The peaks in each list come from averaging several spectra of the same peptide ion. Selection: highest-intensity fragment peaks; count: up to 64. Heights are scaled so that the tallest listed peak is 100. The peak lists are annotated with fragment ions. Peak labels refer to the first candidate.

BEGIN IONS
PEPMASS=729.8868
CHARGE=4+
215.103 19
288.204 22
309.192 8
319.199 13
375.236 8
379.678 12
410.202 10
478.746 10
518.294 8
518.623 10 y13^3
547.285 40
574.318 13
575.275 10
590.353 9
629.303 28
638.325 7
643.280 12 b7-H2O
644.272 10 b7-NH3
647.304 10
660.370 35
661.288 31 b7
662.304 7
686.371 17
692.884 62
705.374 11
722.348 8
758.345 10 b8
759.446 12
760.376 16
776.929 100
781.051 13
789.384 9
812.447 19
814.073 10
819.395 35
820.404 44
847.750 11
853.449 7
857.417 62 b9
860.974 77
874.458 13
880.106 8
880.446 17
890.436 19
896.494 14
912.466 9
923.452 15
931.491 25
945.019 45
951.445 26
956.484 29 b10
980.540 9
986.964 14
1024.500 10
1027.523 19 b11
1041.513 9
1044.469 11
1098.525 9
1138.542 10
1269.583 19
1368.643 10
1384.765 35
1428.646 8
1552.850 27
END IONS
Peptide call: FGQGEAAPVVAPAPAPAPEVQTKHFTLK[Carboxymethyl] (60%)

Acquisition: Sample: Escherichia coli. Ion dissociation was performed by HCD.